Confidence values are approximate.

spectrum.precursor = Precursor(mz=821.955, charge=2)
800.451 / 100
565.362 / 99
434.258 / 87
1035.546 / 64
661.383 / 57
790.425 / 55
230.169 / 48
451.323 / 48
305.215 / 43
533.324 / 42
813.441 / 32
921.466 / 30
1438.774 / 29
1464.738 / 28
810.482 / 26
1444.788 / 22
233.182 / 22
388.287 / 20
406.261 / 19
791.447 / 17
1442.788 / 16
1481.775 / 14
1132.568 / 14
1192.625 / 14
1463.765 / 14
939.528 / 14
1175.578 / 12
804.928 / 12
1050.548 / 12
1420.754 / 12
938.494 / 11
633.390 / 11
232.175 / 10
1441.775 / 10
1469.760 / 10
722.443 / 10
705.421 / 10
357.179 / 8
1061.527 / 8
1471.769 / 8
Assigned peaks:
ion	m/z
tag ion	305.215
internal VQE	357.179
a1	406.261
b1	434.258
y1	451.323
b2	533.324
y2	565.362
a3	633.390
b3	661.383
y3-NH3	705.421
y3	722.443
b4	790.425
precursor-NH3++	813.441
b5	921.466
b6-NH3	1061.527
b7-NH3	1175.578
y7-NH3	1192.625
Top candidate: (tmtpro)-EVQEMR(cit)NK(tmtpro) (0.90)
Mods: a TMTpro tag on the N-terminus, citrullination on R6 and a TMTpro tag on K8
Molecular formula: C57[13C]14H121N15[15N]4O22S
Monoisotopic mass: 1641.9005 Da
Intensity explained: 52%
Observed mass: 1641.895 Da

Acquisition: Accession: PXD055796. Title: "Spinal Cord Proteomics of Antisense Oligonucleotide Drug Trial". Taxon: Homo sapiens. The digest was prepared with trypsin. Instrument used: Orbitrap Astral. Fragmentation used: HCD.